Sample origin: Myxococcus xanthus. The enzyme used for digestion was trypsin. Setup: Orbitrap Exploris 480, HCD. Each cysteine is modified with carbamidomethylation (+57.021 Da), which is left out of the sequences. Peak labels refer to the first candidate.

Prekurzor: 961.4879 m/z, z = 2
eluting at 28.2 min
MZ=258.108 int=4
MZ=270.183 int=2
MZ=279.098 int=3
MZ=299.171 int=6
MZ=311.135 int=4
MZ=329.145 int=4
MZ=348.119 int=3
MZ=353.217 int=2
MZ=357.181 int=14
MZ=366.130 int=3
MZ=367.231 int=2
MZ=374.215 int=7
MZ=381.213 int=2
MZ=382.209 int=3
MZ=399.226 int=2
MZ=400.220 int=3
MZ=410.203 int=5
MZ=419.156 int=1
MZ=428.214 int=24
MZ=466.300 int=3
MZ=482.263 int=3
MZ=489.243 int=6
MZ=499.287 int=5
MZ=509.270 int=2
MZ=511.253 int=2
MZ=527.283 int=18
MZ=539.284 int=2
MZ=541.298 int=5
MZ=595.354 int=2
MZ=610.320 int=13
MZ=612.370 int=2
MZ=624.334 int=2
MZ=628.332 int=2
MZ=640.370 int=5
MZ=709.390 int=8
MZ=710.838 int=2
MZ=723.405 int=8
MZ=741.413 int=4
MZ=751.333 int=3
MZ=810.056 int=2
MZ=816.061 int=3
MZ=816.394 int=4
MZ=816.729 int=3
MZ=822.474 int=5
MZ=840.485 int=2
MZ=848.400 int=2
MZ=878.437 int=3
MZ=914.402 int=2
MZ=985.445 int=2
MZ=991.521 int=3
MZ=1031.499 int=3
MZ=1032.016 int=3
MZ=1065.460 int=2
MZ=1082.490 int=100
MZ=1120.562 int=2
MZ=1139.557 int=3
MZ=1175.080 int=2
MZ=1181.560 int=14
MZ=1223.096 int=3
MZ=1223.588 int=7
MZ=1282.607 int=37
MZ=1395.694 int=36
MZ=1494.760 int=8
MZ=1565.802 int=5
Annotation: 374.215 = y3 +AQR | 489.243 = y4 +D | 751.333 = y6 +FD | 914.402 = y7 +Y | 985.445 = y8 +A | 1082.490 = y9 +P | 1181.560 = y10 +V | 1282.607 = y11 +T | 1395.694 = y12 +I | 1494.760 = y13 +V | 1565.802 = y14 +A | 357.181 = b3 +VEQ | 428.214 = b4 +A | 527.283 = b5 +V | 640.370 = b6 +I | 741.413 = b7 +T | 840.485 = b8 +V | 1065.460 = y9-NH3 | 410.203 = b4-H2O | 509.270 = b5-H2O | 723.405 = b7-H2O | 822.474 = b8-H2O | 400.220 = a4 | 499.287 = a5 | 612.370 = a6 | 258.108 = internal-EQ | 299.171 = internal-QAV | 311.135 = internal-EQA-H2O | 329.145 = internal-EQA
Best match: VEQAVITVPAYFDDAQR - 0.99
Modified residues: none; Molecular formula: C86H132N22O28; Calculated monoisotopic mass: 1920.9581 Da; Cleavages seen: 11 of 16; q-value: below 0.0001; Protein's organism: Myxococcus xanthus; Observed mass: 1920.961 Da; Order taken from the database: V1-Q3, F12-D13, A15-R17